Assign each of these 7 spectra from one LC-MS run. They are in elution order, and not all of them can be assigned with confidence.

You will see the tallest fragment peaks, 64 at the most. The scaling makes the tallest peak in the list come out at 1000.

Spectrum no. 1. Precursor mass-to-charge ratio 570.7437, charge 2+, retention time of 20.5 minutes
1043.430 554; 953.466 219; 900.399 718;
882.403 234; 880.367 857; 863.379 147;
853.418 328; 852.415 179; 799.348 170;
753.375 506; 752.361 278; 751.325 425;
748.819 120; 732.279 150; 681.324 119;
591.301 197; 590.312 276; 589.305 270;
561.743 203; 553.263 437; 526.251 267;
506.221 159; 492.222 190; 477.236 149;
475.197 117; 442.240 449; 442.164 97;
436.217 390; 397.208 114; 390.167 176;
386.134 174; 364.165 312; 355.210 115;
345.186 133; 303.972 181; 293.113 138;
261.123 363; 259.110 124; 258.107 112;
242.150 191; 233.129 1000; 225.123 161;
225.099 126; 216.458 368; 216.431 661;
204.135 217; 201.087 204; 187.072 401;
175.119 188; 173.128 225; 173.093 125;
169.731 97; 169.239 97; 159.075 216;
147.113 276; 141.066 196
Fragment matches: 147.113: y1, 204.135: y2, 233.129: a2, 261.123: b2, 364.165: y3, 390.167: b3, 475.197: y4-NH3, 492.222: y4, 561.743: p-H2O++, 751.325: y6, 880.367: y7, 1043.430: y8
Best candidate: PYEC(+57.02)VQC(+57.02)GK [0.95]
Explained intensity: 31%
Stretches of unproven order: C4-V5

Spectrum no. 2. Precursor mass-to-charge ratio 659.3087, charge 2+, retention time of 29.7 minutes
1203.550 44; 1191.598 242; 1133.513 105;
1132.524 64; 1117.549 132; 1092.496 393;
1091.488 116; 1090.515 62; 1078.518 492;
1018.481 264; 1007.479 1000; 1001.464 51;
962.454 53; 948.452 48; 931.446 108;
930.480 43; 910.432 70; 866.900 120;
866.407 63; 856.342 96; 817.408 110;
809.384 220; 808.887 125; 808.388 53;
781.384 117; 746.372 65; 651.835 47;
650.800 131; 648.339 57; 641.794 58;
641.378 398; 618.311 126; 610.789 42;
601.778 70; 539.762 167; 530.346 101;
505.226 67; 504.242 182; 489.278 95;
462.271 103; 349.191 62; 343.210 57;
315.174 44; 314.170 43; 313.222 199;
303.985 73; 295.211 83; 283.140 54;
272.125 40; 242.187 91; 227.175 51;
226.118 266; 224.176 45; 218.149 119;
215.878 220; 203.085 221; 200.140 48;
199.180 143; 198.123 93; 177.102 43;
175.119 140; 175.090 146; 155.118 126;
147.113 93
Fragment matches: 147.113: y1, 198.123: a2, 200.140: y2-H2O, 218.149: y2, 226.118: b2, 283.140: b3, 349.191: y3, 462.271: y4, 601.778: y12-H2O++, 610.789: y12++, 648.339: y6, 650.800: p-NH3++, 856.342: b9, 948.452: y9, 1092.496: y11
Best candidate: PQGSGNEADLMAK [0.99]
Explained intensity: 20%
Protein: Spermatosis associated serine rich 2 like (SPATS2L, A0A3Q1NMR2)
Stretches of unproven order: G5-E7, A8-D9

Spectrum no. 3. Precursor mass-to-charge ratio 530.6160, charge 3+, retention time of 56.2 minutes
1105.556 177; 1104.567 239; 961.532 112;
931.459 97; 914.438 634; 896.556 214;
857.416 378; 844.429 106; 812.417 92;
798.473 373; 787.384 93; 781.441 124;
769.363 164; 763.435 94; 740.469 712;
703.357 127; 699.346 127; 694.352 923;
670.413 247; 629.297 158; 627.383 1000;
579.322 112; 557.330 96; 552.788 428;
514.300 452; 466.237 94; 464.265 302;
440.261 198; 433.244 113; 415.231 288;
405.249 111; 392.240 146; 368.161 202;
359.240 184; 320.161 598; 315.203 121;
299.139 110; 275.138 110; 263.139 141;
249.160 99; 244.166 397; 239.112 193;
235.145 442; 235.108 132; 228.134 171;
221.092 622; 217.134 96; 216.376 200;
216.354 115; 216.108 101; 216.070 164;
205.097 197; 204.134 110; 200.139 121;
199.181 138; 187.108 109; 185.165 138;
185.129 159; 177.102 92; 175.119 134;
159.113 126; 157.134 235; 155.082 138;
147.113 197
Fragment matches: none made
Best candidate: unidentified

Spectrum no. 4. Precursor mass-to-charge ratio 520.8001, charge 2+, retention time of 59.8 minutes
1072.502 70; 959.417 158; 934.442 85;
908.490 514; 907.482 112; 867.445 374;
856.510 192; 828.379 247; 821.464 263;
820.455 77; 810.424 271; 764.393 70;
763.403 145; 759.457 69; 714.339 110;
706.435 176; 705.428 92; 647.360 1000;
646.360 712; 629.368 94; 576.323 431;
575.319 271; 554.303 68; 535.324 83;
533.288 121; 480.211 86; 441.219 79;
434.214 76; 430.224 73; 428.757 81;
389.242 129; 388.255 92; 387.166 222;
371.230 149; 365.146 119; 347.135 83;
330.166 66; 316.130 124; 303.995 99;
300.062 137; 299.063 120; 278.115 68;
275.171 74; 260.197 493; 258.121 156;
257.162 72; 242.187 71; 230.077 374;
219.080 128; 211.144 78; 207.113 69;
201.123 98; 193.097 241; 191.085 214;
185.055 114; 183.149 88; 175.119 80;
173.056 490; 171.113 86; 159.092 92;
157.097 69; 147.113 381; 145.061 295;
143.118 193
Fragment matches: 157.097: a2, 175.119: y1, 428.757: y7++, 434.214: y3, 533.288: y4, 759.457: y6, 856.510: y7
Best candidate: PSPLIVMQR [0.85] / something else [0.15]
Explained intensity: 6%
Protein: Mitochondrial fission regulator 1-like (MTFR1L, Q3ZBW7)
Stretches of unproven order: P1-S2, M7-Q8

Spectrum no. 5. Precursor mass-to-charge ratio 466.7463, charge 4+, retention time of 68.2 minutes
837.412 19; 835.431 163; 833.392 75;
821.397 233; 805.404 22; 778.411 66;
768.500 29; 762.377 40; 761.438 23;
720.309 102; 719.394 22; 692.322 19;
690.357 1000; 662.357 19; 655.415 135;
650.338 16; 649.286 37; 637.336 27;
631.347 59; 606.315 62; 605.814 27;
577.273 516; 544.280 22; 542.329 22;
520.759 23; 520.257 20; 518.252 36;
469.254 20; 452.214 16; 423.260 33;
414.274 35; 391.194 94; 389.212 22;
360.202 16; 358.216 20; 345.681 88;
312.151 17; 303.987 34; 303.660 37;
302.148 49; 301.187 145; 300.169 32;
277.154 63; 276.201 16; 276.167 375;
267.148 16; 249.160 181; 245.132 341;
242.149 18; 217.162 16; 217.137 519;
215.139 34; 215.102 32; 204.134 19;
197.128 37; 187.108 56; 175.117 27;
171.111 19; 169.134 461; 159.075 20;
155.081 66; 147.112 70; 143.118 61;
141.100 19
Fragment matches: 147.112: y1, 169.134: a2, 197.128: b2, 312.151: b3, 452.214: b5-H2O, 520.759: y8++, 605.814: y10++, 662.357: y11++
Best candidate: PVDASALGLHDYHDIIK [0.30] / something else [0.70]

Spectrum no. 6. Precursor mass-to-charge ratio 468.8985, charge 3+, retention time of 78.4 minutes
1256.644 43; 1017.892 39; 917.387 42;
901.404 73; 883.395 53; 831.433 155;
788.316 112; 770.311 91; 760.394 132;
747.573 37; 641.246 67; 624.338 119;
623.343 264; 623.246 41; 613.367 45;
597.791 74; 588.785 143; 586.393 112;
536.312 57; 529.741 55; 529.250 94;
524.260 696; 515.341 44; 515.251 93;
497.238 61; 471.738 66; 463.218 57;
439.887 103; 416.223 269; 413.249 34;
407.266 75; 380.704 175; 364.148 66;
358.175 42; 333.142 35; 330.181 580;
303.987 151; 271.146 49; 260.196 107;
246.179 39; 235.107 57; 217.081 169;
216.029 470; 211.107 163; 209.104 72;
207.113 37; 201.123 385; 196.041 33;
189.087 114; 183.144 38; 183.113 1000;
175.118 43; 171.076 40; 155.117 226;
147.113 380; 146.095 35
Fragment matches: none made
Best candidate: no confident match

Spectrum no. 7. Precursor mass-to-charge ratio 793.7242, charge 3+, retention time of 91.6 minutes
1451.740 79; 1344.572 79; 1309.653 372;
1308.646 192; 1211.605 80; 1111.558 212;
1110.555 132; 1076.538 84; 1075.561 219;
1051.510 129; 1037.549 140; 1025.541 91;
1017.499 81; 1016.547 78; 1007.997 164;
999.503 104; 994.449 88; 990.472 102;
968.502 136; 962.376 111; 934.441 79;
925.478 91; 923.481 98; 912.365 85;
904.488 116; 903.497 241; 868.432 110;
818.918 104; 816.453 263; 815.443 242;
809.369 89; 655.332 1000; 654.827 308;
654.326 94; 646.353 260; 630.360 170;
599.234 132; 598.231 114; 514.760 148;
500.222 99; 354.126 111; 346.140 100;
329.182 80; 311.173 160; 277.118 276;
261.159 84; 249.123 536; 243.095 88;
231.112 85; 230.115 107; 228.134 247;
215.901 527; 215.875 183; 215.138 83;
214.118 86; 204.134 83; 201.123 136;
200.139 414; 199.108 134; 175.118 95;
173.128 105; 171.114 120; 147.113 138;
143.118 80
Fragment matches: 147.113: y1, 200.139: y2-H2O, 201.123: y2-NH3, 249.123: a2, 277.118: b2, 346.140: b3-H2O, 500.222: b5-H2O, 599.234: int PGC(+57.02)FH, 646.353: y6, 816.453: y8, 903.497: y9, 962.376: b8, 999.503: y19-NH3++, 1007.997: y19++, 1051.510: y20++, 1344.572: b12-H2O
Best candidate: EFSPGC(+57.02)FHTLGELSGLSLNNAK at M+1 [0.90]
Explained intensity: 30%
Stretches of unproven order: E1-F2, P4-H8, T9-L13, G15-L16, S17-A21

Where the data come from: organism=Bos taurus. Testis tissue homogenized, digested with PreOmics iST kit; label-free DDA on Q Exactive HF-X with M-Class UPLC, C18 column, 85 min gradient. The sample: material: testes parenchyma. Digestion of the proteins employed trypsin. Ions fragmented via HCD.